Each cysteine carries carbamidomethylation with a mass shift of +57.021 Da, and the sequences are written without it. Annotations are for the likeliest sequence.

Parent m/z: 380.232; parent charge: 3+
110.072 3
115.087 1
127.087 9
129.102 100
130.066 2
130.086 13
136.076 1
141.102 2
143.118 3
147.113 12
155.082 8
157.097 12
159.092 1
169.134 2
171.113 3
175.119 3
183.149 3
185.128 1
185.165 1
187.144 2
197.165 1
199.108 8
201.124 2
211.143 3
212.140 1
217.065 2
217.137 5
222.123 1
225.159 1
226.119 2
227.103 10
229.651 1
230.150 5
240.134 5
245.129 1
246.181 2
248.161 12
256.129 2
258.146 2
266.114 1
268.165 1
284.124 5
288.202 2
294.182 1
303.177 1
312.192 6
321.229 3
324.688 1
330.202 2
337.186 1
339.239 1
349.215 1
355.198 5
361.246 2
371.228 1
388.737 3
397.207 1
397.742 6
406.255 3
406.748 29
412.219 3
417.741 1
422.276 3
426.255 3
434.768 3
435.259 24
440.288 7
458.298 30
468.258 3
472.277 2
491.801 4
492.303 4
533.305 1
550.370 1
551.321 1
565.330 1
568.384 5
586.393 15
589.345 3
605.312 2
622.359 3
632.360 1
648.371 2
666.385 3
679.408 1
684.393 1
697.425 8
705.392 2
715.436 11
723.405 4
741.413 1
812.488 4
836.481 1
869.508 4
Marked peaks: {"y1": 147.113, "y2": 248.161, "y3": 361.246, "y4": 458.298, "y4++": 229.651, "y5": 586.393, "y6": 715.436, "y7": 812.488, "y7++": 406.748, "y8": 869.508, "y8++": 435.259, "y9++": 491.801, "b2": 157.097, "y1-NH3": 130.086, "y2-H2O": 230.150, "y4-H2O": 440.288, "y5-H2O": 568.384, "y6-H2O": 697.425, "y6-H2O++": 349.215, "y7-H2O++": 397.742, "y8-H2O++": 426.255, "a2": 129.102, "internal-GP-CO": 127.087, "internal-LG-CO": 143.118, "internal-GP": 155.082, "internal-LG": 171.113, "internal-PL-CO": 183.149, "internal-PQ(+0.98)-CO": 199.108, "internal-PL": 211.143, "internal-PQ(+0.98)": 227.103, "internal-Q(+0.98)K": 258.146, "internal-LGP": 268.165, "internal-GPQ(+0.98)": 284.124, "internal-PLT-H2O": 294.182, "internal-PLT": 312.192, "internal-KPL": 339.239, "internal-PQ(+0.98)K": 355.198, "internal-LGPQ(+0.98)": 397.207, "internal-GPQ(+0.98)K": 412.219, "internal-PQ(+0.98)KPLT": 666.385, "y9++ isotope": 492.303}
Call: GVLGPQ(+0.98)KPLTK 99%
Formula: C52H91N13O15
Monoisotopic mass: 1137.6758 Da
Matched intensity: 79%
Source protein: Uncharacterized protein C11orf42 (C11orf42, Q8N5U0)
Residues: 206-216
Protein's organism: Homo sapiens
Observed mass: 1137.674 Da

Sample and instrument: The sample comes from Homo sapiens. The peptides result from digestion with trypsin. The fragmentation method was HCD.